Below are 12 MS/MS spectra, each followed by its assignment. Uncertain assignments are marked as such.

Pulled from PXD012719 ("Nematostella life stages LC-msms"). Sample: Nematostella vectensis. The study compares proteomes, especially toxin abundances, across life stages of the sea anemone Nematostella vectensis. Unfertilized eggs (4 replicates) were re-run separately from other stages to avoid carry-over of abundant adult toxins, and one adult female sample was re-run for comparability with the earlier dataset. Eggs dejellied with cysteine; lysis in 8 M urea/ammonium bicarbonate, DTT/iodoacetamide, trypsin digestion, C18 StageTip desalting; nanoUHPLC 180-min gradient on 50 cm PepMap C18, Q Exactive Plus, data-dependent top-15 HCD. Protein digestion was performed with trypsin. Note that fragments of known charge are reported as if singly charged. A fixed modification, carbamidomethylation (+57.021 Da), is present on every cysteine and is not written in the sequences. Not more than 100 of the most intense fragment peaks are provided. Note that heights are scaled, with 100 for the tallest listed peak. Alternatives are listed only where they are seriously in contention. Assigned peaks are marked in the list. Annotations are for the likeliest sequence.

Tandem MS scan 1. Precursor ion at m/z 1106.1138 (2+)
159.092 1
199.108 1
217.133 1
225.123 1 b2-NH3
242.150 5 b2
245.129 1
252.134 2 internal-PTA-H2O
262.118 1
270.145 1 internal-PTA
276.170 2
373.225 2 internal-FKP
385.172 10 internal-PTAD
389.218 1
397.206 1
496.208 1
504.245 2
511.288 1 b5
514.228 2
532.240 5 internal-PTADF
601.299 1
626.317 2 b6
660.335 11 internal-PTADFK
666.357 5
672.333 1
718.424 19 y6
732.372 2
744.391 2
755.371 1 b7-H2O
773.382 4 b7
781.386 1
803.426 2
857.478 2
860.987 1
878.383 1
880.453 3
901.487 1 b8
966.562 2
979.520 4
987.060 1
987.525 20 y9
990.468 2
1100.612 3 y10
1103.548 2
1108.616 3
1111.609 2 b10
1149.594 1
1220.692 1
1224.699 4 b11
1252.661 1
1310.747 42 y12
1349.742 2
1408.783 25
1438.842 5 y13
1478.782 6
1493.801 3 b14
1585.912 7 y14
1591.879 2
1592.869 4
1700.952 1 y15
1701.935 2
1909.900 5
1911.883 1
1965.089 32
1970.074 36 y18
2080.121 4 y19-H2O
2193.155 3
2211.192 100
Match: IQPTADFKPLLPGDSRPVLF [0.90]
Modified residues: none
Monoisotopic mass: 2210.2099 Da
Matched intensity: 45%
Cleavages seen: 8 of 19
Source protein: beta-N-acetylhexosaminidase (NEMVEDRAFT_v1g201552, A7RSQ4)
Neutral mass: 2210.213 Da

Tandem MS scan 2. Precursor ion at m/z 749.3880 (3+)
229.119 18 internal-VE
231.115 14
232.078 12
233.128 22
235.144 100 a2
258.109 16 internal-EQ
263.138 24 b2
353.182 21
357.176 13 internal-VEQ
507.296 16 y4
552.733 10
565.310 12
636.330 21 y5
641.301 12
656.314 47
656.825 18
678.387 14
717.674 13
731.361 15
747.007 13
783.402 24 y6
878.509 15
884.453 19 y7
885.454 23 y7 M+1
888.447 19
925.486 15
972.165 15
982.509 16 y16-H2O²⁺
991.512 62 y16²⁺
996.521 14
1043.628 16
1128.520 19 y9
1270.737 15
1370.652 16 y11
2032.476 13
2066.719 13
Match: YVEQLLKEIDETFENFVK at M+2 [0.90]
Modified residues: none
Monoisotopic mass: 2243.1362 Da
Matched intensity: 52%
Cleavages seen: 7 of 17
Source protein: GB1/RHD3-type G domain-containing protein (NEMVEDRAFT_v1g99345, A7RZT7)
Neutral mass: 2245.142 Da (M+2 peak)

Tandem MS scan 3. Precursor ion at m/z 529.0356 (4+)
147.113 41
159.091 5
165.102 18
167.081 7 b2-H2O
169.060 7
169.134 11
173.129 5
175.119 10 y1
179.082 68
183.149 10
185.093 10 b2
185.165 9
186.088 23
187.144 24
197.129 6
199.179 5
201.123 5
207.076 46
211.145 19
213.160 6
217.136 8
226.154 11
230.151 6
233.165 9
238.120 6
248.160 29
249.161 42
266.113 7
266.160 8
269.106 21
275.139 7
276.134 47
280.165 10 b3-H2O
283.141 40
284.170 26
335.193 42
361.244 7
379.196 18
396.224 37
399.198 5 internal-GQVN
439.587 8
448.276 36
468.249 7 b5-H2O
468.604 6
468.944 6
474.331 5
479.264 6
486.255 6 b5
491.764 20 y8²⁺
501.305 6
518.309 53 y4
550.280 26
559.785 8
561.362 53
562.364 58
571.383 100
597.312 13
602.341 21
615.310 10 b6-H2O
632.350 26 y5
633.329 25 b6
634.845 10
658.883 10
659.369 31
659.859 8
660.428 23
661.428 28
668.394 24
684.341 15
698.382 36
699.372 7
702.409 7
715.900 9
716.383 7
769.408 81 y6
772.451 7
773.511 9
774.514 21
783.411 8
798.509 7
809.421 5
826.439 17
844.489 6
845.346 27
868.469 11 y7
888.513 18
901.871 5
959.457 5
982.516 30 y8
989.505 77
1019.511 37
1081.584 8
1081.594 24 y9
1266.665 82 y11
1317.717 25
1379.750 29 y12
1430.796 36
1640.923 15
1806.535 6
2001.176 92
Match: PSISTFTLGQVNVHNPFVR [0.99]
Modified residues: none
Monoisotopic mass: 2112.1116 Da
Matched intensity: 21%
Cleavages seen: 12 of 18
Source protein: Vitellogenin (NEMVEDRAFT_v1g205229, A7S177)
Neutral mass: 2112.113 Da

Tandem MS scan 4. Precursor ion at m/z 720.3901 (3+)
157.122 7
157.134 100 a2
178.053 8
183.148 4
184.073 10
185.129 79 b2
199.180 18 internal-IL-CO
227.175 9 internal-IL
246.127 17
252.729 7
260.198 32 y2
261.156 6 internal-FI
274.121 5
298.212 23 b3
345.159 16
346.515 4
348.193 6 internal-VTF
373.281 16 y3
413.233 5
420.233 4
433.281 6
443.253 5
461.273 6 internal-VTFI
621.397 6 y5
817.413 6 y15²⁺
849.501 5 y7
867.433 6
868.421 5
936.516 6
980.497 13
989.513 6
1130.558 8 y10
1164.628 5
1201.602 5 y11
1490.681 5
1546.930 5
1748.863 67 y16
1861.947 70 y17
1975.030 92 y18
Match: AILLDAFTIAGSDEVTFILK and a sodium ion in place of a proton (+21.982 Da), position not fixed by the fragments [0.90]
Source protein: Vitellogenin (NEMVEDRAFT_v1g205229, A7S177)
Neutral mass: 2158.148 Da

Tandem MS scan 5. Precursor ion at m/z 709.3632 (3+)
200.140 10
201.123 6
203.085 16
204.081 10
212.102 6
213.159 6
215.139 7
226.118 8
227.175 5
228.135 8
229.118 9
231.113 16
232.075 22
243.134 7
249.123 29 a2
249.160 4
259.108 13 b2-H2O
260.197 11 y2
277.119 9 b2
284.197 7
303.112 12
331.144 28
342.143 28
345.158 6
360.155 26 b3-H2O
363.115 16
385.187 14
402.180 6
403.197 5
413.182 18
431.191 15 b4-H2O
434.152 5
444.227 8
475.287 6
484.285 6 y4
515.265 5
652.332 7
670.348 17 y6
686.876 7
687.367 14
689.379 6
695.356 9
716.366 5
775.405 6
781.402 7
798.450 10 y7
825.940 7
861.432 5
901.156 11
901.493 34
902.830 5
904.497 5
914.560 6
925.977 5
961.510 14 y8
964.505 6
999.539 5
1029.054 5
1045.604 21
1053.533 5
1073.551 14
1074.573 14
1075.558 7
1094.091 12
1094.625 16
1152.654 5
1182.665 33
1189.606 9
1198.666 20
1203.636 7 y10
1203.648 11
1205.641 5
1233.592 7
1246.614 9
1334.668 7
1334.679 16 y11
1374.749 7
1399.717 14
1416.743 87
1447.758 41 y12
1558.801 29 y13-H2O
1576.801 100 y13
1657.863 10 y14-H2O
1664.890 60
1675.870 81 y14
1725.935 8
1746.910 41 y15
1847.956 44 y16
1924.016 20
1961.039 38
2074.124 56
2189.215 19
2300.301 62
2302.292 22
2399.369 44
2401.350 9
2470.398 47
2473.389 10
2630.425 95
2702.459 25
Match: EFTAVELMELYKGESHLK at M+2 [0.99]
Modified residues: none
Monoisotopic mass: 2123.0609 Da
Matched intensity: 29%
Cleavages seen: 12 of 17
Source protein: Phenylalanine--tRNA ligase beta subunit (NEMVEDRAFT_v1g188942, A7SEN4)
Neutral mass: 2125.068 Da (M+2 peak)

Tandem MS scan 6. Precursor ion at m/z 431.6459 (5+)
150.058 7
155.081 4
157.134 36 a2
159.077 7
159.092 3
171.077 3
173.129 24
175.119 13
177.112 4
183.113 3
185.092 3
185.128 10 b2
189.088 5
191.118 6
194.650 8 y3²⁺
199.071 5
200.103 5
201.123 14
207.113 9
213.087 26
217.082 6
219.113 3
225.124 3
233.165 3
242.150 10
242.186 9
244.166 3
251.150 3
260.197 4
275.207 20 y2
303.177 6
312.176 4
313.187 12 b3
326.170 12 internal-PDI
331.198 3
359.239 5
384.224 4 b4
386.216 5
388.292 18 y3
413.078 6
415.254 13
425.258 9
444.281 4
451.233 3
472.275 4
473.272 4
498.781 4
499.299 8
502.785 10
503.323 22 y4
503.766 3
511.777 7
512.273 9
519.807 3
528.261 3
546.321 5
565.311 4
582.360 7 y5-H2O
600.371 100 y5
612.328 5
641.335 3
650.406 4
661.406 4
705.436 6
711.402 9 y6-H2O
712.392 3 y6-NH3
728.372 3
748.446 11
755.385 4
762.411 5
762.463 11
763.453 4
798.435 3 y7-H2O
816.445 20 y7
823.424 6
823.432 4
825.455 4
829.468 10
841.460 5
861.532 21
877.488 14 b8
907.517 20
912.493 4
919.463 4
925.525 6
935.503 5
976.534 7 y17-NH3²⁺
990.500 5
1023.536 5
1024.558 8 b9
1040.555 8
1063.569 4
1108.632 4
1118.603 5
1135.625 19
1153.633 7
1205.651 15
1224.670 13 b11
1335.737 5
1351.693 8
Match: ALQALKDHFLSLSEPDIKK at M+1 [0.99]
Modified residues: none
Monoisotopic mass: 2152.1892 Da
Matched intensity: 37%
Cleavages seen: 11 of 18
Source protein: Inosine triphosphate pyrophosphatase (v1g163483, A7RWC9)
Neutral mass: 2153.193 Da (M+1 peak)

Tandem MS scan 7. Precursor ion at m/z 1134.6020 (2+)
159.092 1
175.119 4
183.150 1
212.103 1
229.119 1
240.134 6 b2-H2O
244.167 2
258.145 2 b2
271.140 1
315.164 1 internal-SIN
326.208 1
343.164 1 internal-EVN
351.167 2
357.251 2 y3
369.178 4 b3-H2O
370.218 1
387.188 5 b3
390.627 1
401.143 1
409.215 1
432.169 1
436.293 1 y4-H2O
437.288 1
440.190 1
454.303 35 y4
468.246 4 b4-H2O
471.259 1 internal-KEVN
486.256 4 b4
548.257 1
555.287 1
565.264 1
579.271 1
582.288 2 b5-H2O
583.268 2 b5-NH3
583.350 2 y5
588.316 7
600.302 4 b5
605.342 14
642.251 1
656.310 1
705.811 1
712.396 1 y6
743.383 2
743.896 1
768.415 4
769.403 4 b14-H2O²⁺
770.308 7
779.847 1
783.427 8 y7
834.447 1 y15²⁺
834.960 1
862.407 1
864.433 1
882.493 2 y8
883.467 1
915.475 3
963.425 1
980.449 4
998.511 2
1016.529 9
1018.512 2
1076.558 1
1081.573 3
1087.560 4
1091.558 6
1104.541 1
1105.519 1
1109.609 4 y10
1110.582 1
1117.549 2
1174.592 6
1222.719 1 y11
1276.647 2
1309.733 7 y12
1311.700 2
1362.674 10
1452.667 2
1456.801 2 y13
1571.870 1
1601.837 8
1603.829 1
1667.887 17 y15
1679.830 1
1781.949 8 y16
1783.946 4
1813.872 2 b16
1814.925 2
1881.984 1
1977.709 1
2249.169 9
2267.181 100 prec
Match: EKEVNPNFSINLVAEEPPIK at M+1 [0.99]
Modified residues: none
Monoisotopic mass: 2266.1845 Da
Matched intensity: 59%
Cleavages seen: 14 of 19
Source protein: Complex I-13kD-A (NEMVEDRAFT_v1g90763, A7RRE7)
Neutral mass: 2267.189 Da (M+1 peak)

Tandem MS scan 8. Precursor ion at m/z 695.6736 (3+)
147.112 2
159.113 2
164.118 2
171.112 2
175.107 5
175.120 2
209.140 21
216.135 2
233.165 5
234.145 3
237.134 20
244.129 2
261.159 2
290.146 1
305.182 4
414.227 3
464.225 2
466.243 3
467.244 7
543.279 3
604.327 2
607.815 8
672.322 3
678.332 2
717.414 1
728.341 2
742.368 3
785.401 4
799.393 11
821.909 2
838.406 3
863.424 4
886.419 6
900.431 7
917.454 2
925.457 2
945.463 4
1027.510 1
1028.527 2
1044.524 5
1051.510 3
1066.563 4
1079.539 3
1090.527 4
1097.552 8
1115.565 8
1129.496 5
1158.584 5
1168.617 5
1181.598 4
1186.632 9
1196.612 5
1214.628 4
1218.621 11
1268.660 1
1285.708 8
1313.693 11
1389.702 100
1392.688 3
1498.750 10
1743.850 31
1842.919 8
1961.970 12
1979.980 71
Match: none found
Neutral mass: 2083.999 Da

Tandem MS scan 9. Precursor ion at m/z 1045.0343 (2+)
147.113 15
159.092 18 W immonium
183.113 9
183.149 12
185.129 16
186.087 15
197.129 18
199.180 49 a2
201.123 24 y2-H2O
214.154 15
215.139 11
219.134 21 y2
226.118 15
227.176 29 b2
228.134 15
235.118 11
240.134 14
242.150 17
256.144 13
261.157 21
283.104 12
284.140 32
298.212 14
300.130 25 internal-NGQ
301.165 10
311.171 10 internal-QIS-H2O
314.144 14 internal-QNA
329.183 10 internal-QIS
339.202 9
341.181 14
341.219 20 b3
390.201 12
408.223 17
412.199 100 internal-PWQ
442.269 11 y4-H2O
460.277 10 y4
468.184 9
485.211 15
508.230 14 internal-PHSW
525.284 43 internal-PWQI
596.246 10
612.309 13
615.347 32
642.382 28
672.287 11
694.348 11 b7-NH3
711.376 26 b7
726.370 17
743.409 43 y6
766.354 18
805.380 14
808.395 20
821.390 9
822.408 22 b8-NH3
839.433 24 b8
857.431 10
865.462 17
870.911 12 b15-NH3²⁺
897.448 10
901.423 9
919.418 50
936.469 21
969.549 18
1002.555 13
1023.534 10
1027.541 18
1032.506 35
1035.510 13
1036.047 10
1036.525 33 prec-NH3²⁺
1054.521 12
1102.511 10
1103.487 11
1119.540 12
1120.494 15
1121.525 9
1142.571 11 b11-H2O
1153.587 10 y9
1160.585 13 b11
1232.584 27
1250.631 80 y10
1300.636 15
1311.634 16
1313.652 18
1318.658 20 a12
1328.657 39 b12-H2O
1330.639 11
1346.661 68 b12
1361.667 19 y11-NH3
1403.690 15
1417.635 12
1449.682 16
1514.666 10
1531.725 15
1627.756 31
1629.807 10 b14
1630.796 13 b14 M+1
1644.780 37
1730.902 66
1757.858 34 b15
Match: IINGQNAQPHSWPWQISL [0.99]
Modified residues: none
Monoisotopic mass: 2088.0541 Da
Matched intensity: 44%
Cleavages seen: 10 of 17
Neutral mass: 2088.054 Da

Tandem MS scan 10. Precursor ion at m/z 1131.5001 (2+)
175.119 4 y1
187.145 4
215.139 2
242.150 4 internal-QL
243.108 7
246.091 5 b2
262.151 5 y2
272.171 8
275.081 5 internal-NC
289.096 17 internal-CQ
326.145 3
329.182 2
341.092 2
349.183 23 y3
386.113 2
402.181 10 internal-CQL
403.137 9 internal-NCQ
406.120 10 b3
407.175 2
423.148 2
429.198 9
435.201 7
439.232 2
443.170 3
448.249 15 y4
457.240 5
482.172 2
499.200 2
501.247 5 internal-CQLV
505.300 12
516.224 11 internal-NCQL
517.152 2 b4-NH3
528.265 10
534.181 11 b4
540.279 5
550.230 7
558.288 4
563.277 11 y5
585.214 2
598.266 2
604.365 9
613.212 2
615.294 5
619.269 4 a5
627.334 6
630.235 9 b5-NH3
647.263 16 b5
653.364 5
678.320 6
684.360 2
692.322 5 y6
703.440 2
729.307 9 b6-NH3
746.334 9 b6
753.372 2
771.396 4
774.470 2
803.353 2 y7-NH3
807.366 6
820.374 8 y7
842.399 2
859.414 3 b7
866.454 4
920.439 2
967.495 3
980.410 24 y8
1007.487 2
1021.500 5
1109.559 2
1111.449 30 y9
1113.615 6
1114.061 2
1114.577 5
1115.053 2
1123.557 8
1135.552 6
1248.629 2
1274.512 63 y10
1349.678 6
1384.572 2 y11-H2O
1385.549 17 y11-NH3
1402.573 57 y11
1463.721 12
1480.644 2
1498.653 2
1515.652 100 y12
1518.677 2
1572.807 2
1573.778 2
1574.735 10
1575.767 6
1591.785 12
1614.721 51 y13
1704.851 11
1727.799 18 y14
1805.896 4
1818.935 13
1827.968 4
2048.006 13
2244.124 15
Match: MNCQLVLQYMCQEDVSSR at M+1 [0.99]
Modified residues: only the fixed ones
Monoisotopic mass: 2259.9745 Da
Matched intensity: 64%
Cleavages seen: 16 of 17
Source protein: Protein DD3-3 (NEMVEDRAFT_v1g237252, A7SGR6)
Neutral mass: 2260.986 Da (M+1 peak)

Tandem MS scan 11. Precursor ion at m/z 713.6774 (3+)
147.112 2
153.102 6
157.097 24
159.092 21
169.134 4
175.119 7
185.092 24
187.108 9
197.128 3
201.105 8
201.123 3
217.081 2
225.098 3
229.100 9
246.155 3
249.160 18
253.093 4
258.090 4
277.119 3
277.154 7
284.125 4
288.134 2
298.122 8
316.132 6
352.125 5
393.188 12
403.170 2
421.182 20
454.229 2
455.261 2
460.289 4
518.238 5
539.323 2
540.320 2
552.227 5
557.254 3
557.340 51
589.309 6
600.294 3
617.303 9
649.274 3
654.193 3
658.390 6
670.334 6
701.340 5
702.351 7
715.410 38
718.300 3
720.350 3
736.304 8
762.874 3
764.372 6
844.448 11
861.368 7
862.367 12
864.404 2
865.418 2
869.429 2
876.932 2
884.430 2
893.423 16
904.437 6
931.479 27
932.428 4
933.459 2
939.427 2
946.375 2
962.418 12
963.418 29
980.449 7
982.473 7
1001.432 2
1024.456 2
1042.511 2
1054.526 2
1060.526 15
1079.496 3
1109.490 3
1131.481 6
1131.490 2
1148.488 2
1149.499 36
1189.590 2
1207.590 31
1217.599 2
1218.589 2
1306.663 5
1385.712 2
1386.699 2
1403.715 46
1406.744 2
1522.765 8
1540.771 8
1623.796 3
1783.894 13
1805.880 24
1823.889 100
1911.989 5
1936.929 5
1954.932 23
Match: no confident match
Neutral mass: 2138.010 Da

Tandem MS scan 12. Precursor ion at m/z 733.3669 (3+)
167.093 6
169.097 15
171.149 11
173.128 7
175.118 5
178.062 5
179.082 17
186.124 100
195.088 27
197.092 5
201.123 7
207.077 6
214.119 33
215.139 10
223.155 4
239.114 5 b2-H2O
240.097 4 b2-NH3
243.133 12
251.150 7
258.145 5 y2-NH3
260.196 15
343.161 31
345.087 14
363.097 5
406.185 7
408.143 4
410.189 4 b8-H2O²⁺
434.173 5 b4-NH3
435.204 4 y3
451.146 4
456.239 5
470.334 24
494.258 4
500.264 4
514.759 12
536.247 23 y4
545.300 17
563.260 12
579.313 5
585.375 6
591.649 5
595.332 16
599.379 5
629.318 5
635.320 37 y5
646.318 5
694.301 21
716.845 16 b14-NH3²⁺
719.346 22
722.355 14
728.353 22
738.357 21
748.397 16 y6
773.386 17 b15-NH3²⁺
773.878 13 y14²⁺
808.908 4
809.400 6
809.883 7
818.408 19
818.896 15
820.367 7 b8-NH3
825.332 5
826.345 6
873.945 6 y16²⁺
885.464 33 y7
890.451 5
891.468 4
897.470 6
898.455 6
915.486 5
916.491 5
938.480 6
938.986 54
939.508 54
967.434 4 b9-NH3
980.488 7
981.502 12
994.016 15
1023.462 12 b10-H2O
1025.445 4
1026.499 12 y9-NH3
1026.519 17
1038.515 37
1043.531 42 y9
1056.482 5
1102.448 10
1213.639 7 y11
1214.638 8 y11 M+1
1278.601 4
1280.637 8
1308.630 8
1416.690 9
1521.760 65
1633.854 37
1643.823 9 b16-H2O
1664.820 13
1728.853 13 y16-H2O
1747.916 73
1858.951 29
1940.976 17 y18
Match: QQGHSIDAFGIGTHLVTCQK at M+1 [0.99]
Modified residues: only the fixed ones
Monoisotopic mass: 2196.0746 Da
Matched intensity: 22%
Cleavages seen: 10 of 19
Source protein: Nicotinate phosphoribosyltransferase (NEMVEDRAFT_v1g89511, A7RQ43)
Neutral mass: 2197.079 Da (M+1 peak)